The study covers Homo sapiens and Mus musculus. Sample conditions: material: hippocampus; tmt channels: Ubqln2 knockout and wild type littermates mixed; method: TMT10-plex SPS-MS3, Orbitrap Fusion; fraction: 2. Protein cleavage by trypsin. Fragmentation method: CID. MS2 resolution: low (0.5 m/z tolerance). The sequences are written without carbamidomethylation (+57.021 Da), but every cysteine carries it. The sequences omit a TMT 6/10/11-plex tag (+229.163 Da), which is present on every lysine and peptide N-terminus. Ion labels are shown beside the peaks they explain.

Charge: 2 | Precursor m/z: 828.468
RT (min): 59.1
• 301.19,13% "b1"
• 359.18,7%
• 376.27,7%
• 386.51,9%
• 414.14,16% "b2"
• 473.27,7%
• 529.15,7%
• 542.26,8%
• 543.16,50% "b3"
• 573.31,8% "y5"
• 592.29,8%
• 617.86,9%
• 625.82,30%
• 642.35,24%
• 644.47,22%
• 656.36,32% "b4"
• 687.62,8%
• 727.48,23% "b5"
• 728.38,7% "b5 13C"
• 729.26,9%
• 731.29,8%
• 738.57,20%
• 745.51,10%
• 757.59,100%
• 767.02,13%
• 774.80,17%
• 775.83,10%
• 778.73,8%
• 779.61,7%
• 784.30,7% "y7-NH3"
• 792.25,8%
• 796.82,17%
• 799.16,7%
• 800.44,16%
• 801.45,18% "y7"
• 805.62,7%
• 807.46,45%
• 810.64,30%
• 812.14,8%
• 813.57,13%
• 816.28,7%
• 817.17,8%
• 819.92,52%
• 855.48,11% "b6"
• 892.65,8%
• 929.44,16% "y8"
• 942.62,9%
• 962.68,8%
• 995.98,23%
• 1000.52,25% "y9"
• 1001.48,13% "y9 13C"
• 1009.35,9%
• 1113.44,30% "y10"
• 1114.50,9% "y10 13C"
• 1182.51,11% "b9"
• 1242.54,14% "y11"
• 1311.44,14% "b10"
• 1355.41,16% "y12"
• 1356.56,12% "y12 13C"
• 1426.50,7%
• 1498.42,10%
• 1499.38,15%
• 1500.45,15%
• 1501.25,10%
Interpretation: ALEIAQNNVEVAR 99%
Modified residues: only the fixed ones
Molecular formula: C68[13C]4H123N20[15N]O23
Backbone bonds with an ion: 9 of 12
Precursor neutral mass: 1654.921 Da
Stretches of unproven order: V11-R13